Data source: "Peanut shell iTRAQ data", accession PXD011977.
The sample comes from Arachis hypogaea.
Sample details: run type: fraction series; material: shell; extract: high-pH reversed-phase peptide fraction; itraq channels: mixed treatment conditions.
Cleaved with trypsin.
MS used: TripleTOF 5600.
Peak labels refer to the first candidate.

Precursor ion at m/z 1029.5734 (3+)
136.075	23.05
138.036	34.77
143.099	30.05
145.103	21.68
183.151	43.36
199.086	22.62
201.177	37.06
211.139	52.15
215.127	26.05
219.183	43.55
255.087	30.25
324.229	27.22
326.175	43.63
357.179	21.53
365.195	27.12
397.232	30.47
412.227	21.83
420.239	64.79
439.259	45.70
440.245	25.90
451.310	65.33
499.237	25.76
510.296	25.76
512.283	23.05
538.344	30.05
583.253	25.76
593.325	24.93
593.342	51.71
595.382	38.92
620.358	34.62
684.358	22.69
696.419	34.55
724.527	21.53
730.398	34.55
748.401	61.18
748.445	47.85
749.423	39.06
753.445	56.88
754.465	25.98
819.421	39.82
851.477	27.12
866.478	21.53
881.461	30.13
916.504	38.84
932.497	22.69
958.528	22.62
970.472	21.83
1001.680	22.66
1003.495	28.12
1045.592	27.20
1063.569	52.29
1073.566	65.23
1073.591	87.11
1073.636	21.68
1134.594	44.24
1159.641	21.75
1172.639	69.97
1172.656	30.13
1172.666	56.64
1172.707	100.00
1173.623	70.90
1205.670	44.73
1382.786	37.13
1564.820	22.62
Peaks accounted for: 451.310 [y1 +K(+304.21)], 538.344 [y2 +S], 595.382 [y3 +G], 696.419 [y4 +T], 753.445 [y5 +G], 916.504 [y6 +Y], 1063.569 [y7 +F], 1134.594 [y8 +A], 1205.670 [y9 +A], 420.239 [b1 +(+304.21)-D], 620.358 [b3 +LS], 748.401 [b4 +Q], 1073.566 [b7 +PID], 1172.639 [b8 +V], 1382.786 [b10 +PL], 730.398 [b4-H2O], 324.229 [PLL internal], 136.075 [imm(Y)]
Leading candidate: (+304.21)-DLSQPIDVPLLDATVAAFYGTGSK(+304.21), 99%
PTMs: an iTRAQ 8-plex tag on the N-terminus and an iTRAQ 8-plex tag on K24 | Monoisotopic mass: 3085.6797 Da | Error: +6.0 ppm | Bonds covered: 15 of 23 | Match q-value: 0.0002 | Order not shown by the fragments: L2-S3, P5-D7, P9-L10, L11-V15